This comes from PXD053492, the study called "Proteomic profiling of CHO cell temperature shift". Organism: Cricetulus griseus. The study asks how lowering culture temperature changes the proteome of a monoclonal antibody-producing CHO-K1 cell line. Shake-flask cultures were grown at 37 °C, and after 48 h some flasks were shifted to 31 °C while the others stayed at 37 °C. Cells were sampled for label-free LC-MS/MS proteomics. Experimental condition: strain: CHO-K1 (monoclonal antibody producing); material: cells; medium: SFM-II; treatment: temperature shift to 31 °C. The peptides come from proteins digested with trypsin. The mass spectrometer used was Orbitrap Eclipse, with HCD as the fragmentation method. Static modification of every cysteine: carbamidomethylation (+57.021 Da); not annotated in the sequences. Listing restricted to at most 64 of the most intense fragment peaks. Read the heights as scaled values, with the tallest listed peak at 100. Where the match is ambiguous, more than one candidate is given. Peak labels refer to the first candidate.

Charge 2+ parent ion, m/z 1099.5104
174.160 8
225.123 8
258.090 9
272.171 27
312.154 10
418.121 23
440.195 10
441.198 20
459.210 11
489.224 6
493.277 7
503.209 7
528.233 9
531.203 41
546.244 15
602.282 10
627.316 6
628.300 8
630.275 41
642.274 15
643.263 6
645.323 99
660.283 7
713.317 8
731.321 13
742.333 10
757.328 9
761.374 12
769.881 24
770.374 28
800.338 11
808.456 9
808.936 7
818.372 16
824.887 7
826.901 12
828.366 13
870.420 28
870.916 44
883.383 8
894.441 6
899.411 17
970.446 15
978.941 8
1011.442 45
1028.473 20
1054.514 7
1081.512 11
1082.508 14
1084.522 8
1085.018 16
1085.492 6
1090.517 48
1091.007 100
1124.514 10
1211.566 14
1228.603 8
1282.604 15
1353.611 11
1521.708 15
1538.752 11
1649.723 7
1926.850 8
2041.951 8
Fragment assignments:
272.171: y2
645.323: y5
1028.473: y9
1228.603: y11
1538.752: y15
769.881: y15²⁺
826.901: y16²⁺
870.420: y17²⁺
459.210: b4
546.244: b5
660.283: b6
757.328: b7
828.366: b8
899.411: b9
970.446: b10
1926.850: b19
628.300: y5-NH3
742.333: y6-H2O
800.338: y7-NH3
1011.442: y9-NH3
1124.514: y10-NH3
1211.566: y11-NH3
1282.604: y12-NH3
1353.611: y13-NH3
1521.708: y15-NH3
761.374: y15-NH3²⁺
818.372: y16-NH3²⁺
225.123: b2-H2O
312.154: b3-H2O
441.198: b4-H2O
528.233: b5-H2O
642.274: b6-H2O
643.263: b6-NH3
1090.517: prec-H2O²⁺
1091.007: prec-NH3²⁺
870.916: y17²⁺+i
Best match: (+42.01)-SISESNPAAASLPNGDCGRPR 0.99
Modified residues: acetylation on the N-terminus
Molecular formula: C88H144N30O34S
Precursor error: -5.4 ppm
Matched intensity: 69%
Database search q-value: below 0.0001